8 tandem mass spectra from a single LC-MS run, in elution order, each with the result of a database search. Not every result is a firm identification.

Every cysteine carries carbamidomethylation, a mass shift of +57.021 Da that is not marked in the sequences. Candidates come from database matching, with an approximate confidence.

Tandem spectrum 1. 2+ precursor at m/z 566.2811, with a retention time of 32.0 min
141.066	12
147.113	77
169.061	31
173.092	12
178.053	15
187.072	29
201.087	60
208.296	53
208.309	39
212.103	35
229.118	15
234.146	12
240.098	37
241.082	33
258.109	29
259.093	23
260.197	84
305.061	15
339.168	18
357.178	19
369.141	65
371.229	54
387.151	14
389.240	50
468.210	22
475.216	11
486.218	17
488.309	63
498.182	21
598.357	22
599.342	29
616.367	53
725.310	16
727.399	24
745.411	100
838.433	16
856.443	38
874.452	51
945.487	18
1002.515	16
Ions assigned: 147.113 is y1, 260.197 is y2, 389.240 is y3, 488.309 is y4, 616.367 is y5, 745.411 is y6, 874.452 is y7, 945.487 is y8, 1002.515 is y9, 187.072 is b2, 258.109 is b3, 387.151 is b4, 371.229 is y3-H2O, 598.357 is y5-H2O, 599.342 is y5-NH3, 727.399 is y6-H2O, 856.443 is y7-H2O, 169.061 is b2-H2O, 240.098 is b3-H2O, 369.141 is b4-H2O, 498.182 is b5-H2O, 725.310 is b7-H2O, 173.092 is int. AE-CO, 201.087 is int. AE, 229.118 is int. VE, 241.082 is int. EE-H2O, 259.093 is int. EE, 339.168 is int. EQV-H2O, 357.178 is int. EQV, 486.218 is int. EEQV
Proposed peptides:
#1 EGAEEQVEIK (prob. 0.99)

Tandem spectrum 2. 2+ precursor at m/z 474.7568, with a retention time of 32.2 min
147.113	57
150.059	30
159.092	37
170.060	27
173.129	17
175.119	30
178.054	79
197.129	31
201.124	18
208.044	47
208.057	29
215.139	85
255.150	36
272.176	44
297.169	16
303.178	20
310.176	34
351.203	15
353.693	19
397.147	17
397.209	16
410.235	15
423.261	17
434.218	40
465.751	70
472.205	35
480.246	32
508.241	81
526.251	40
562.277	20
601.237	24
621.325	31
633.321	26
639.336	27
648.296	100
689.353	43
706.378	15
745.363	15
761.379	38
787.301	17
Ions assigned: 147.113 is y1, 310.176 is y2, 423.261 is y3, 397.209 is b4, 526.251 is b5, 639.336 is b6, 508.241 is b5-H2O, 621.325 is b6-H2O, 465.751 is prec-H2O²⁺
Proposed peptides:
#1 IPDAEIYK (prob. 0.65)

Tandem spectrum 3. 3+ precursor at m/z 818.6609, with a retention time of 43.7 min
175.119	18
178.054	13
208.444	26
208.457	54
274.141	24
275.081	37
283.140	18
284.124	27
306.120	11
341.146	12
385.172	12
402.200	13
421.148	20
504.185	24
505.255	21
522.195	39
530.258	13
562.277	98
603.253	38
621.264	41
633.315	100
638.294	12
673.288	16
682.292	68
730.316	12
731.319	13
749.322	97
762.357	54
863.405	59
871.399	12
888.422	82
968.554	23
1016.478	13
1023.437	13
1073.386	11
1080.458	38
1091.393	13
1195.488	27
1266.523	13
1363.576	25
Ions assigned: 175.119 is y1, 505.255 is y4, 562.277 is y5, 633.315 is y6, 762.357 is y7, 863.405 is y8, 1023.437 is y9, 1080.458 is y10, 1195.488 is y11, 1266.523 is y12, 1363.576 is y13, 682.292 is y13²⁺, 275.081 is b3, 1091.393 is b11, 673.288 is y13-H2O²⁺, 1073.386 is b11-H2O, 284.124 is int. PAD, 341.146 is int. PADG
Proposed peptides:
#1 GGCVEEEDAGSPADGCTEAGGCLR (prob. 0.99)

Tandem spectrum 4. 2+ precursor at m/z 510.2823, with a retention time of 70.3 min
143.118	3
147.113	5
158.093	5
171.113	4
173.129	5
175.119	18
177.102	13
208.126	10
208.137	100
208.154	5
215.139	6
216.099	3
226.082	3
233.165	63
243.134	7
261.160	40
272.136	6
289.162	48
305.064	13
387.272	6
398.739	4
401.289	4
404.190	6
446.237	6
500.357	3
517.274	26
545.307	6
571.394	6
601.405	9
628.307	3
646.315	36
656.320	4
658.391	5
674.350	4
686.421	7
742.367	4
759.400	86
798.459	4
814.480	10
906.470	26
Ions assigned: 175.119 is y1, 289.162 is y2, 404.190 is y3, 517.274 is y4, 646.315 is y5, 759.400 is y6, 906.470 is y7, 261.160 is b2, 158.093 is y1-NH3, 272.136 is y2-NH3, 628.307 is y5-H2O, 742.367 is y6-NH3, 233.165 is a2, 215.139 is int. LE-CO, 243.134 is int. LE
Proposed peptides:
#1 IFLEIDNR (prob. 0.99)

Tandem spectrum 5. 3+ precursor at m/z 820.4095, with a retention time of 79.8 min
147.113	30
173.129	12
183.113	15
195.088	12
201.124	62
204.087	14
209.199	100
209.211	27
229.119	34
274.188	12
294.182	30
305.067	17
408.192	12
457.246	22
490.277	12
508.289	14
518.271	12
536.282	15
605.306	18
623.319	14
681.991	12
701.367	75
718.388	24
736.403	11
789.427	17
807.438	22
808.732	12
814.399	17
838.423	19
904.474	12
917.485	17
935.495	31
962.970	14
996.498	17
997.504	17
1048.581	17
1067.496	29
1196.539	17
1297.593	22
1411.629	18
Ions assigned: 147.113 is y1, 294.182 is y2, 457.246 is y3, 701.367 is y5, 838.423 is y6, 1067.496 is y8, 1196.539 is y9, 1297.593 is y10, 1411.629 is y11, 229.119 is b2, 536.282 is b5, 623.319 is b6, 736.403 is b7, 807.438 is b8, 935.495 is b9, 1048.581 is b10, 518.271 is b5-H2O, 605.306 is b6-H2O, 718.388 is b7-H2O, 789.427 is b8-H2O, 917.485 is b9-H2O, 201.124 is a2, 508.289 is a5, 814.399 is prec-H2O³⁺, 195.088 is int. GH, 408.192 is int. PFY
Proposed peptides:
#1 EVLGHSIAQLNTENDHPFYFK (prob. 0.99)

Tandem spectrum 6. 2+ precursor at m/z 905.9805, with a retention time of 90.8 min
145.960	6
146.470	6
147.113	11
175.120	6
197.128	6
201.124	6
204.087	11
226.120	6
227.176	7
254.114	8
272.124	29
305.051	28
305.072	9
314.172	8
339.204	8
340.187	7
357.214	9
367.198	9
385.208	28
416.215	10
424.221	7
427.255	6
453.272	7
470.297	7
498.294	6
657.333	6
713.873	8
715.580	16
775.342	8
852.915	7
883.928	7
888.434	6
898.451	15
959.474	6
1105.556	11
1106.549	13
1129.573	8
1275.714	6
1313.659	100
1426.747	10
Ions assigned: 147.113 is y1, 416.215 is y4, 775.342 is y7, 888.434 is y8, 959.474 is y9, 1129.573 is y11, 1313.659 is y13, 657.333 is y13²⁺, 1426.747 is y14, 713.873 is y14²⁺, 272.124 is b3, 385.208 is b4, 498.294 is b5, 254.114 is b3-H2O, 367.198 is b4-H2O, 357.214 is a4, 470.297 is a5, 227.176 is int. LL, 314.172 is int. ALE, 427.255 is int. LALE
Proposed peptides:
#1 EAALLPSGLALEETPDGK (prob. 0.99)

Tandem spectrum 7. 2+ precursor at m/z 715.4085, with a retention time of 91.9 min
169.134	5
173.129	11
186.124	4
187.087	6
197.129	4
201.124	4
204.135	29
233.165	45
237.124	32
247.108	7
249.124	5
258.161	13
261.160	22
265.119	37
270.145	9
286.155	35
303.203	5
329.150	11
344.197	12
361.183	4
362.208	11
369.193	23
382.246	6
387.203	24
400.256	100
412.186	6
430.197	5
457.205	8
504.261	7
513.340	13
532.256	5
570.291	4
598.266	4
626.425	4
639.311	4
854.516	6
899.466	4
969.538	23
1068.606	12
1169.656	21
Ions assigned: 204.135 is y2, 303.203 is y3, 400.256 is y4, 513.340 is y5, 626.425 is y6, 854.516 is y8, 969.538 is y9, 1068.606 is y10, 1169.656 is y11, 261.160 is b2, 362.208 is b3, 186.124 is y2-H2O, 382.246 is y4-H2O, 344.197 is b3-H2O, 899.466 is b8-H2O, 233.165 is a2, 169.134 is int. PV-CO, 173.129 is int. TV-CO, 197.129 is int. PV, 201.124 is int. TV, 249.124 is int. FT, 430.197 is int. TVDN, 457.205 is int. DNNL
Proposed peptides:
#1 IFTVDNNLLPVGK (prob. 0.99)

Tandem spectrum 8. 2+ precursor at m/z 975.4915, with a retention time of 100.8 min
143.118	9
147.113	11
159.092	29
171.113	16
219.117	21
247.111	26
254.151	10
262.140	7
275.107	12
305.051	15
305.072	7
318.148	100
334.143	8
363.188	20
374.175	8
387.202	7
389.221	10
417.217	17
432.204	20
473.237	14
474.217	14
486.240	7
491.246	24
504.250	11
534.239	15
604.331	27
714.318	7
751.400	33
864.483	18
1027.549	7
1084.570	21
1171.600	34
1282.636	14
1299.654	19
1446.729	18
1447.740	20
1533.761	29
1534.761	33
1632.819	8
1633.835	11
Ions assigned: 147.113 is y1, 262.140 is y2, 363.188 is y3, 491.246 is y4, 604.331 is y5, 751.400 is y6, 864.483 is y7, 1027.549 is y8, 1084.570 is y9, 1171.600 is y10, 1299.654 is y11, 1446.729 is y12, 1533.761 is y13, 1632.819 is y14, 171.113 is b2, 318.148 is b3, 417.217 is b4, 504.250 is b5, 473.237 is y4-H2O, 474.217 is y4-NH3, 1282.636 is y11-NH3, 254.151 is b3-CH4SO, 486.240 is b5-H2O, 143.118 is a2, 389.221 is a4, 219.117 is int. VM[+15.9949]-CO, 247.111 is int. VM[+15.9949], 334.143 is int. M[+15.9949]VS, 1447.740 is y12 iso1, 1534.761 is y13 iso1, 1633.835 is y14 iso1
Proposed peptides:
#1 AVM[+15.9949]VSFQSGYLFIQTDK (prob. 0.99)

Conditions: Sample origin: Mus musculus. 5 µL CSF digested with LysC/trypsin in ammonium bicarbonate with deoxycholate, reduced and alkylated, STAGE-tip C18 desalting; EASY-nLC 1000, 120 min gradient, Q Exactive HF, DDA and DIA; label-free quantification. Sample details: material: cerebrospinal fluid. The protease used was trypsin. Run on Q Exactive HF, fragmented with HCD.